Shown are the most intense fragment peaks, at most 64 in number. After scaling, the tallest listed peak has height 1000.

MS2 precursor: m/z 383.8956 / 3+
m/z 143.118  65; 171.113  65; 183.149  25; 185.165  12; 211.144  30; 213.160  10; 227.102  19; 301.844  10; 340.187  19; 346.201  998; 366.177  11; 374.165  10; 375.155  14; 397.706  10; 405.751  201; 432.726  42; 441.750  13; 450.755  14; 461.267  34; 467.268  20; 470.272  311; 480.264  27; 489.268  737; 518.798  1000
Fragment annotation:
183.149 a2
211.144 b2
227.102 PE internal
340.187 b3
346.201 y9(3+)
405.751 y7(2+)
461.267 y8-H2O(2+)
470.272 y8(2+)
518.798 y9(2+)
Candidates: {"LPEPATRLPR": "90%"}
Chemical formula: C51H88N16O14; Mass error: -1.4 ppm; Explained intensity: 71%; Cleavages seen: 3 of 9; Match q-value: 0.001; Organism: Mus musculus; Measured neutral mass: 1148.665 Da; Order not shown by the fragments: P4-R10

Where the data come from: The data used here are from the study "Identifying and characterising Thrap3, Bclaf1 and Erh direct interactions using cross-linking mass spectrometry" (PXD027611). Biological source: Mus musculus. Recorded for this sample: strain: mouse embryonic stem cells; material: nuclear extract; treatment: DSSO cross-linking; extract: anti-ARID1A immunoprecipitation, high-pH reversed-phase fractionated. Protease: trypsin. Fragment spectra were generated by CID and measured on Orbitrap Fusion Lumos.